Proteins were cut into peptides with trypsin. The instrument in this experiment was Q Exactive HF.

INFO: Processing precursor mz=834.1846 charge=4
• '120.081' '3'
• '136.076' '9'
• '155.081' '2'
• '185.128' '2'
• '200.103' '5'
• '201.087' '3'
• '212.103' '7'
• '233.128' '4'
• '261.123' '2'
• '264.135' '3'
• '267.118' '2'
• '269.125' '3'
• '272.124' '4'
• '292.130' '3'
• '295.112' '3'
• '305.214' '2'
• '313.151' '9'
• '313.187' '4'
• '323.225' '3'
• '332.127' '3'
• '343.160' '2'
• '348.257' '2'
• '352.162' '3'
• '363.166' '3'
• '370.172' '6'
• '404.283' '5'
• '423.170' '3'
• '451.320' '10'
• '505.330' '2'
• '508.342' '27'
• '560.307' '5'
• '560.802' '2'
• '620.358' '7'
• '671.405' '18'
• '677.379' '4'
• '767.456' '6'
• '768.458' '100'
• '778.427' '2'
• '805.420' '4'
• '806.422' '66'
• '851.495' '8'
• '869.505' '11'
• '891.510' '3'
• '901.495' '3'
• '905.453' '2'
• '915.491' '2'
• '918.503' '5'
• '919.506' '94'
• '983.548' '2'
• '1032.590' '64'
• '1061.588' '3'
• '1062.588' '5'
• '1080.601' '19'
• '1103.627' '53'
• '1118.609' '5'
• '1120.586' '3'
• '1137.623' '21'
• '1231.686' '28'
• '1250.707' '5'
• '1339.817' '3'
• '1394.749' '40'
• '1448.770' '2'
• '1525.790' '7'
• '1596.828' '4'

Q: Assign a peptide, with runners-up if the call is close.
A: [+304.2071]-VTN[+0.9840]GELLAQYMAEAASELGPNTPYGK[+304.2071]
Est. probability: 0.99
Other candidates: none close

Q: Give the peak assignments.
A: {"136.076": "immonium Y", "155.081": "GP internal", "185.128": "LA internal", "200.103": "AQ internal", "201.087": "AE internal", "212.103": "PN internal", "233.128": "PY-CO internal", "261.123": "PY internal", "264.135": "QY-CO internal", "267.118": "YM-CO internal", "269.125": "GPN internal", "272.124": "AEA internal", "292.130": "QY internal", "295.112": "YM internal", "305.214": "tag ion", "313.151": "PNT internal", "313.187": "LAQ internal", "332.127": "MAE internal", "343.160": "AEAA internal", "363.166": "AQY internal", "370.172": "GPNT internal", "404.283": "b1", "423.170": "QYM internal", "451.320": "y1", "505.330": "b2", "508.342": "y2", "560.307": "y8-H2O²⁺", "560.802": "y8-NH3²⁺", "620.358": "b3", "671.405": "y3", "677.379": "b4", "768.458": "y4", "778.427": "a5", "806.422": "b5", "851.495": "y5-H2O", "869.505": "y5", "891.510": "a6", "901.495": "b6-H2O", "919.506": "b6", "983.548": "y6", "1032.590": "b7", "1062.588": "y7-H2O", "1080.601": "y7", "1103.627": "b8", "1137.623": "y8", "1231.686": "b9", "1250.707": "y9", "1394.749": "b10", "1448.770": "y11-H2O", "1525.790": "b11", "1596.828": "b12"}

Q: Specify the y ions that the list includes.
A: y1, y2, y3, y4, y5, y6, y7, y8 and y9.

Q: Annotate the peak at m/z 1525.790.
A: That's b11 at m/z 1525.790, in other words the first 11 residues (VTNGELLAQYM), charge 1+.